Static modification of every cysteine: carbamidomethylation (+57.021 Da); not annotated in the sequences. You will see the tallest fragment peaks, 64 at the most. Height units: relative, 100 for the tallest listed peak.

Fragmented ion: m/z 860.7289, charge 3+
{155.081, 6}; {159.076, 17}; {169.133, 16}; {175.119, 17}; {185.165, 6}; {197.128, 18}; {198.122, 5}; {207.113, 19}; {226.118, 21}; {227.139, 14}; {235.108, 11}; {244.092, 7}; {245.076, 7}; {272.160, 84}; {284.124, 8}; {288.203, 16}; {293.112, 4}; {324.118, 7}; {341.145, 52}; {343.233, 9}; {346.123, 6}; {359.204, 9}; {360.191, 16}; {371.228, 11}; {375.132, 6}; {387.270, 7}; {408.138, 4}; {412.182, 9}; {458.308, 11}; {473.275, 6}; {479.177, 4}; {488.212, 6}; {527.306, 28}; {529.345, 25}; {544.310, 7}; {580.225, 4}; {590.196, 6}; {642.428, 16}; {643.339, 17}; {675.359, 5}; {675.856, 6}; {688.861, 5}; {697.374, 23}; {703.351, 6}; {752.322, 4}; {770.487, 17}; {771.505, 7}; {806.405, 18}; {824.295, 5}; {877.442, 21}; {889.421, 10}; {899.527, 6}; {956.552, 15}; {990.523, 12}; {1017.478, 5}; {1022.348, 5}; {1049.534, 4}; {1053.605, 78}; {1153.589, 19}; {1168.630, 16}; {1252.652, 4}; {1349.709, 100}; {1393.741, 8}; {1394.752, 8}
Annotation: 175.119: y_1 +R | 288.203: y_2 +L | 387.270: y_3 +V | 458.308: y_4 +A | 529.345: y_5 +A | 642.428: y_6 +L | 770.487: y_7 +Q | 899.527: y_8 +E | 956.552: y_9 +G | 1053.605: y_10 +P | 527.306: y_10²⁺ | 1168.630: y_11 +D | 1393.741: y_13 +PQ | 697.374: y_13²⁺ | 235.108: b_2 +AY | 479.177: b_4 +ED | 824.295: b_7 +ETD | 688.861: y_13-NH3²⁺ | 1022.348: b_9-H2O | 207.113: a_2 | 284.124: int(PGE) | 341.145: int(PQD) | 346.123: int(DET) | 408.138: int(YED) | 412.182: int(PGEQ) | 488.212: int(FPQD) | 1394.752: y_13 isotope
Shortlist: {"AYEDETDESFPQDPGEQLAAVLR": 0.99}
Calculated monoisotopic mass: 2579.1664 Da
Intensity explained: 45%
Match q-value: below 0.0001
Species: Ruegeria pomeroyi
Order not fixed by the main ion series: A1-Y2, E3-D4, E5-D7, E8-F10, P11-Q12
Likely also present: SALVPVYLAYPEELR/2 at m/z 860.47, with 159.076: b_2 | 272.160: b_3 | 371.228: b_4 | 643.339: y_5 | 806.405: y_6 | 877.442: y_7 | 990.523: y_8 | 1153.589: y_9 | 1252.652: y_10 | 1349.709: y_11

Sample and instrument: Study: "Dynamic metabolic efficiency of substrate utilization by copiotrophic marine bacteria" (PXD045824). Species listed for the study: Alteromonas macleodii and Ruegeria pomeroyi DSS-3. The sample was digested using trypsin. Analysis was carried out on Orbitrap Fusion.